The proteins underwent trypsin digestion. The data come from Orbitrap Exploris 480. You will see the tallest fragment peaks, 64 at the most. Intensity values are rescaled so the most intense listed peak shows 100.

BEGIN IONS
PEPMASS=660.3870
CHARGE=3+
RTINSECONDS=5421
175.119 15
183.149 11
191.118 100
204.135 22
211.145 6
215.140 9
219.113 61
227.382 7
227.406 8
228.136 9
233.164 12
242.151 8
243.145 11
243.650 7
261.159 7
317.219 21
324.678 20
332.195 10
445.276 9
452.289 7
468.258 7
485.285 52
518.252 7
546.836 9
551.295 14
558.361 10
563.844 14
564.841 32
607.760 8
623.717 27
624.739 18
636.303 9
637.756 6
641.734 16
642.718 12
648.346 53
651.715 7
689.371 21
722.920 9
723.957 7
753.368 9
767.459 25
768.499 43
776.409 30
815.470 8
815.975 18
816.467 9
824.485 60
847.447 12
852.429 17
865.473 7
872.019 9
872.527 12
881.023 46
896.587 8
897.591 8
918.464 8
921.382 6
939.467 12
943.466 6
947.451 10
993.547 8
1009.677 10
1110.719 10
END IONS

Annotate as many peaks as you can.
y2 +GK: 204.14
y3 +I: 317.22
y4 +Q: 445.28
y5 +I: 558.36
y7 +PI: 768.50
y8 +K: 896.59
y9 +L: 1009.68
y10 +T: 1110.72
y14 2+: 767.46
y15 2+ +N: 824.49
y16 2+ +L: 881.02
b2 +AF: 219.11
b3 +L: 332.20
y15-H2O 2+: 815.47
y15-NH3 2+: 815.98
y16-H2O 2+: 872.02
a2: 191.12
int PI-CO: 183.15
int PI: 211.15
int TL: 215.14
int LN: 228.14
int FL-CO: 233.16
int IQ: 242.15
int FL: 261.16
int PIIQ: 452.29
y16-H2O 2+ 13C: 872.53
y8 13C: 897.59

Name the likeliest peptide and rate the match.
AFLNSQAHTLKPIIQIGK
Probability: 0.99

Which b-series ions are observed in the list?
b2 and b3.

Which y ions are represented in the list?
y2, y3, y4, y5, y7, y8, y9, y10, y14, y15 and y16.